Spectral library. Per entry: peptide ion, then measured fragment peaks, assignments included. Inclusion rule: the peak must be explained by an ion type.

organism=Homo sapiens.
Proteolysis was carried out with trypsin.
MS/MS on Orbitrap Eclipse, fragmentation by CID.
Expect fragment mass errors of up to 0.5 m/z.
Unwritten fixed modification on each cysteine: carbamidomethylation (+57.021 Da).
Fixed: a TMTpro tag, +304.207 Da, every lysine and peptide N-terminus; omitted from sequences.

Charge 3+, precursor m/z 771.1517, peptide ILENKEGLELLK
418.28	25 b1
451.33	58 y1
452.36	15 y1 M+1
564.41	72 y2
565.49	22 y2 M+1
604.06	31 b5^2+
660.42	24 b3
668.54	68 b6^2+
677.50	39 y3
697.08	23 b7^2+
753.59	72 b8^2+
806.52	32 y4
807.52	15 y4 M+1
826.71	35 y9^2+
874.65	100 b10^2+
891.18	27 y10^2+
931.27	83 b11^2+
947.73	78 y11^2+
976.65	36 y6
977.56	17 y6 M+1
Match confidence: 99%

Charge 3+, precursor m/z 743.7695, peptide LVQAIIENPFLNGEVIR
358.71	35 b4^2+
387.25	12 y3
415.38	74 b5^2+
471.88	100 b6^2+
517.35	12 b2
522.71	27 y9^2+
536.47	40 b7^2+
570.96	12 y10-H2O^2+
573.31	24 y5
579.65	21 y10^2+
593.49	16 b8^2+
642.05	14 b9^2+
644.44	19 y11^2+
687.46	35 y6
688.40	11 y6 M+1
701.13	22 y12^2+
715.63	34 b10^2+
716.47	54 b4
717.42	16 b4 M+1
771.90	16 b11^2+
800.47	28 y7
801.45	13 y7 M+1
829.52	80 b5
830.51	33 b5 M+1
857.65	14 b13^2+
922.16	15 b14^2+
942.57	24 b6
943.57	12 b6 M+1
947.48	9 y8
971.76	25 b15^2+
1044.53	71 y9
1045.54	39 y9 M+1
1071.62	22 b7
1072.69	11 b7 M+1
1158.57	30 y10
1159.57	19 y10 M+1
1185.62	29 b8
1186.67	17 b8 M+1
1270.57	12 y11-NH3
1287.61	13 y11
Match confidence: 99%